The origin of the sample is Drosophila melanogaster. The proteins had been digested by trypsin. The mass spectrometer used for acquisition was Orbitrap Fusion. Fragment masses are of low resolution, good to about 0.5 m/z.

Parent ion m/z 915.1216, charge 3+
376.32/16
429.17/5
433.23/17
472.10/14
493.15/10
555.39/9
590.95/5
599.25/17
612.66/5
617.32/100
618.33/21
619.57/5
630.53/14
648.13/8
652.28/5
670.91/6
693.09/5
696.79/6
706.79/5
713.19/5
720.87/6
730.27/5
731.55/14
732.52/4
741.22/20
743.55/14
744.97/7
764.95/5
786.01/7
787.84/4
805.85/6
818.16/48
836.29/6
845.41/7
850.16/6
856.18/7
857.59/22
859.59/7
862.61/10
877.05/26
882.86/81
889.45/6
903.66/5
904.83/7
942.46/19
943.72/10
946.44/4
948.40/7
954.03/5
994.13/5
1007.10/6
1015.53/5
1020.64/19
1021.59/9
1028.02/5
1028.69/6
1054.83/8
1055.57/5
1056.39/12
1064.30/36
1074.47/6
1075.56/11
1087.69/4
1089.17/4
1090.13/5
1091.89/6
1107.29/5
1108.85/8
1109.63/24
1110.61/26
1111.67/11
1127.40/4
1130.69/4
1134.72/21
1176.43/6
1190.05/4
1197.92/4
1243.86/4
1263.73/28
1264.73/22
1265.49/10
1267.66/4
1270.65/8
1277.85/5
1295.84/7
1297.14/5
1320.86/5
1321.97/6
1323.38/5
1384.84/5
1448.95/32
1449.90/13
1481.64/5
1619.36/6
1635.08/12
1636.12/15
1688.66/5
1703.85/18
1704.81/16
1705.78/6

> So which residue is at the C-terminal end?
It is lysine (K).

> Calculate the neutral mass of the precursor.
2742.343 Da. Working: subtract the proton mass 1.00728 from the m/z, then multiply by 3.

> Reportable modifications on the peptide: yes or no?
Yes, as follows: a TMT 6/10/11-plex tag on the N-terminus, phosphorylation on S13 and a TMT 6/10/11-plex tag on K20.

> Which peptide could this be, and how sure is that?
(tmt)-ISSIINYNEGQWS(ph)PNNPSGK(tmt), 0.99

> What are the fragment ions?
{"y1": 376.32, "y2": 433.23, "y7++": 472.10, "y8++": 555.39, "y4": 617.32, "y4 M+1": 618.33, "b4": 630.53, "y5": 731.55, "y5 M+1": 732.52, "y11++": 741.22, "b5": 743.55, "b12++": 818.16, "b6": 857.59, "y13++": 862.61, "precursor-H3PO4+++": 882.86, "y7": 942.46, "b15++": 1007.10, "b7": 1020.64, "b7 M+1": 1021.59, "b16++": 1064.30, "b18-H3PO4++": 1107.29, "y18-H3PO4++": 1108.85, "y8": 1109.63, "b8": 1134.72, "b9": 1263.73, "b9 M+1": 1264.73, "b10": 1320.86, "b11": 1448.95, "b11 M+1": 1449.90, "b13-H3PO4": 1703.85, "b13-H3PO4 M+1": 1704.81}